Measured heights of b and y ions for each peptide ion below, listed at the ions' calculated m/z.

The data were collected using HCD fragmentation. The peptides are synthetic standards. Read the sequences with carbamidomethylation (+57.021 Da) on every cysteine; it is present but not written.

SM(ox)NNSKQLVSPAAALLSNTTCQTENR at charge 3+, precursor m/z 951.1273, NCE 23
289.162 22 y2
418.204 11 y3
519.252 33 y4
647.311 22 y5
662.302 11 y11(2+)
672.832 33 b13(2+)
708.351 100 b14(2+)
764.893 33 b15(2+)
807.341 44 y6
821.435 11 b16(2+)
908.389 56 y7
972.496 11 b19(2+)
1009.437 33 y8
1018.499 44 b9
1105.531 44 b10
1123.480 44 y9
1210.512 100 y10
1323.596 44 y11
1436.680 11 y12

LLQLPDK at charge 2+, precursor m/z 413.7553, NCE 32
147.113 11 y1
227.175 11 b2
262.140 10 y2
355.234 6 b3
359.193 100 y3
472.277 21 y4
600.335 19 y5
713.419 18 y6

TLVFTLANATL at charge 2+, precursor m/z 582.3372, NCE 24
132.102 55 y1
215.139 100 b2
233.150 65 y2
314.207 45 b3
418.230 6 y4
461.276 13 b4
489.267 9 y5
562.324 9 b5
602.351 6 y6
675.408 12 b6
746.445 13 b7
850.467 12 y8
860.488 21 b8
931.525 56 b9
1032.572 15 b10

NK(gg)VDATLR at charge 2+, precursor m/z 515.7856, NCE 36
175.119 14 y1
286.145 1 b4(2+)
288.203 4 y2
357.188 16 b2
389.251 10 y3
456.257 5 b3
458.764 6 y7(2+)
460.288 46 y4
575.315 74 y5
674.383 100 y6
916.521 6 y7

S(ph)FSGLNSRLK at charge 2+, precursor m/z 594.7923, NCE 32
147.113 16 y1
260.197 10 y2
309.190 1 y5(2+)
315.074 14 b2
365.732 4 y6(2+)
394.243 13 y7(2+)
402.106 7 b3
416.298 7 y3
437.759 49 y8(2+)
459.128 2 b4
503.330 28 y4
511.293 15 y9(2+)
617.373 95 y5
730.457 33 y6
787.478 100 y7
874.510 57 y8
929.388 1 b8
1021.579 2 y9
1042.472 2 b9

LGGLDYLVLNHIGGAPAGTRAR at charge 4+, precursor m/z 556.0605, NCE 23
171.113 16 b2
228.134 11 b3
341.218 11 b4
426.566 5 y13(3+)
456.245 5 b5
457.252 16 y10(2+)
464.260 16 y14(3+)
497.283 16 y15(3+)
513.794 11 y11(2+)
534.978 21 y16(3+)
589.332 37 y17(3+)
598.327 5 b11(2+)
627.674 74 y18(3+)
639.345 5 y13(2+)
665.369 16 y19(3+)
684.376 74 y20(3+)
695.887 11 y14(2+)
703.383 100 y21(3+)
745.421 11 y15(2+)

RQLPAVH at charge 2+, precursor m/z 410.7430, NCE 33
156.077 100 y1
248.156 2 b4(2+)
255.145 7 y2
285.167 3 b2
398.251 14 b3
423.235 3 y4
495.304 3 b4
566.341 42 b5
665.409 28 b6